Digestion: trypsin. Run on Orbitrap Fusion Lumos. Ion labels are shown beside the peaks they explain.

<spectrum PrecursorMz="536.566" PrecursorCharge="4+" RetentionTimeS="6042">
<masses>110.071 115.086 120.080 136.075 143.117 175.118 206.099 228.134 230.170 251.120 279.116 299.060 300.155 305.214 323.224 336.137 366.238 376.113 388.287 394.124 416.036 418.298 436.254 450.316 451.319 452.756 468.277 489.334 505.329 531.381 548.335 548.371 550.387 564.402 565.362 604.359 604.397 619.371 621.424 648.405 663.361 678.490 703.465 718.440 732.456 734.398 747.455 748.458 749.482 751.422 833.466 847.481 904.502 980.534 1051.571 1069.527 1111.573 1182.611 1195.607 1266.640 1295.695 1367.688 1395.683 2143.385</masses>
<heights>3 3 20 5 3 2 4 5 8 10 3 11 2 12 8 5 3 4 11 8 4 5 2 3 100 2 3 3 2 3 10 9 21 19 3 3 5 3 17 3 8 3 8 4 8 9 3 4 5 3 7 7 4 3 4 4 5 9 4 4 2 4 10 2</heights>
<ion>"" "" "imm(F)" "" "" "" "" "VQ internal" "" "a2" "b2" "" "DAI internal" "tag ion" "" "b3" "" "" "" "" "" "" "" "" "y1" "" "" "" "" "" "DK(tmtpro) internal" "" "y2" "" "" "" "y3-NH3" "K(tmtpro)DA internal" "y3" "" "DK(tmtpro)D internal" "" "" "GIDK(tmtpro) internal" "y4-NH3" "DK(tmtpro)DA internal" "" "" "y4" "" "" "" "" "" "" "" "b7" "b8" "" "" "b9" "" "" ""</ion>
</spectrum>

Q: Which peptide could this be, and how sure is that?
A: MFGIDK(tmtpro)DAIVQAVK(tmtpro) (prob. 99%)